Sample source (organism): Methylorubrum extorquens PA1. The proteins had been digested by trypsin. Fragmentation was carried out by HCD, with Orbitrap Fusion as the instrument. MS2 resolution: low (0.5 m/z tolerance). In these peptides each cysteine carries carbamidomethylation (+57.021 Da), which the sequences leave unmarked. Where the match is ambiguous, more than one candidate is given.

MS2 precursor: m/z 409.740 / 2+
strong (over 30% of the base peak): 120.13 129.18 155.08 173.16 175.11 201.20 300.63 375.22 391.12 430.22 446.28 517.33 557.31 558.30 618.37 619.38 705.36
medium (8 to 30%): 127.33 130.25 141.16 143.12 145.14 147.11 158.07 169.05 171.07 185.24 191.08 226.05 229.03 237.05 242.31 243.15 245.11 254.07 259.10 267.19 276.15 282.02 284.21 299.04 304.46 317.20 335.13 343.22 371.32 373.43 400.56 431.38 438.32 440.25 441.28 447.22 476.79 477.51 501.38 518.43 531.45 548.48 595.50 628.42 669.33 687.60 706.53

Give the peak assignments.
ion	m/z
y1 +R	175.11
y2 +T	276.15
y3 +V	375.22
y4 +A	446.28
y5 +A	517.33
y6 +T	618.37
y7 +S	705.36
b2 +LS	201.20
y1-NH3	158.07
b3-H2O	284.21
a2	173.16
y2-NH3 or y5++	259.10
y4 13C	447.22
y5 13C	518.43
y6 13C	619.38
y7 13C	706.53

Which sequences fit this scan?
LSTAAVTR - 0.99

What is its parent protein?
Putative pre-16S rRNA nuclease (TK0001_2403, A0A2N9ANT5), residues 112 to 119; the same sequence is also encoded elsewhere (other genes: 2).

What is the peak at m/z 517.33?
That peak, m/z 517.33, is y5: the last 5 residues (AAVTR), charge 1+.